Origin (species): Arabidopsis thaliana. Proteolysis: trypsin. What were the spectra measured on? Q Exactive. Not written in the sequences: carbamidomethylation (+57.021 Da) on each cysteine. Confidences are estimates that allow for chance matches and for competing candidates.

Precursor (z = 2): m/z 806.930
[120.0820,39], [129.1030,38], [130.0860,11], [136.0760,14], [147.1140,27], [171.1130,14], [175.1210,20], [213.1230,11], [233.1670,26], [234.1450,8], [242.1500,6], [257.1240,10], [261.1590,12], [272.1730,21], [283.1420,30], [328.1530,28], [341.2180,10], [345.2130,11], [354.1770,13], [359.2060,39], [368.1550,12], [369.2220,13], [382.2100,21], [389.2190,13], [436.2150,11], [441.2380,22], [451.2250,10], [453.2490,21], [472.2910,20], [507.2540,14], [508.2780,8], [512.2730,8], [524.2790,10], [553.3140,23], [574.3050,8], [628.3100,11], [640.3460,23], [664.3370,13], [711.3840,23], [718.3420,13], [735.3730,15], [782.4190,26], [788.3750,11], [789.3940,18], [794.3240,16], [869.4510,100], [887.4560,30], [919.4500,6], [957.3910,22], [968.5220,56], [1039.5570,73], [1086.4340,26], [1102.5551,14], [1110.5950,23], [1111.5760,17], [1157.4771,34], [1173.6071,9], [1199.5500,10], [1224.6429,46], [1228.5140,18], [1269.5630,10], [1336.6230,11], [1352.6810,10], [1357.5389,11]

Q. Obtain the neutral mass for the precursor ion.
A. (m/z − 1.00728) × 2 = 1611.845 Da.

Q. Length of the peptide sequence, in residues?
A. A total of 16 residues.

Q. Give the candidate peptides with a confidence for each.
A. FLQNAAVSAASPSPPR
Estimated confidence: 99%

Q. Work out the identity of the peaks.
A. F immonium (120.08), AV internal (171.11), y1 (175.12), a2 (233.17), LQ internal (242.15), NAA internal (257.12), b2 (261.16), y2 (272.17), y3 (369.22), b3 (389.22), y5 (553.31), b5 (574.31), b6-NH3 (628.31), y6 (640.35), y7 (711.38), y8 (782.42), y9 (869.45), y10 (968.52), y11 (1039.56), y12 (1110.60), y13 (1224.64), y14 (1352.68)